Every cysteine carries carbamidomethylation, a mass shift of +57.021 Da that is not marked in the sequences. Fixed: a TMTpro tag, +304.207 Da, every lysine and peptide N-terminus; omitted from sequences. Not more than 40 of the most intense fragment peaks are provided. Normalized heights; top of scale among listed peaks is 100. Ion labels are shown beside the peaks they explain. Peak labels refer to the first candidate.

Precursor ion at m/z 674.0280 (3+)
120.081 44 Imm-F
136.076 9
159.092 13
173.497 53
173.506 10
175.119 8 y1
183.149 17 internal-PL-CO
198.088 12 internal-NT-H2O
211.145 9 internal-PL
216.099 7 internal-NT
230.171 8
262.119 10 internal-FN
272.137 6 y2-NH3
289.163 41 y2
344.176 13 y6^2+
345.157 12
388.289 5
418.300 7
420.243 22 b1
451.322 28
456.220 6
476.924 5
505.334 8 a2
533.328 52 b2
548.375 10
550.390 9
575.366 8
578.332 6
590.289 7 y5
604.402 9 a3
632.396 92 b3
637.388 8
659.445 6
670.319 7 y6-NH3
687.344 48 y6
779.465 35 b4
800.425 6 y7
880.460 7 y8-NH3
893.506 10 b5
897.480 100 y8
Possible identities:
1. DLVFNTEPLPSVDNR - 0.99
Mods: only the fixed ones; Molecular formula: C83[13C]7H143N21[15N]2O29; Calculated mass: 2019.0598 Da; Mass error: +1.2 ppm; Explained intensity: 74%; Bonds covered: 11 of 14; From protein: Ubiquitin carboxyl-terminal hydrolase 34 (Usp34, Q6ZQ93); Protein positions: 700-714; Taxon: Mus musculus; Measured neutral mass: 2019.062 Da; Order not fixed by the main ion series: T6-E7, S11-D13

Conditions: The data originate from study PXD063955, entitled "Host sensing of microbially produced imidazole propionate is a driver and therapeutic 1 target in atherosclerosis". The origin of the sample is Mus musculus. The digesting enzyme was trypsin. Instrument: Orbitrap Fusion; fragmentation: HCD.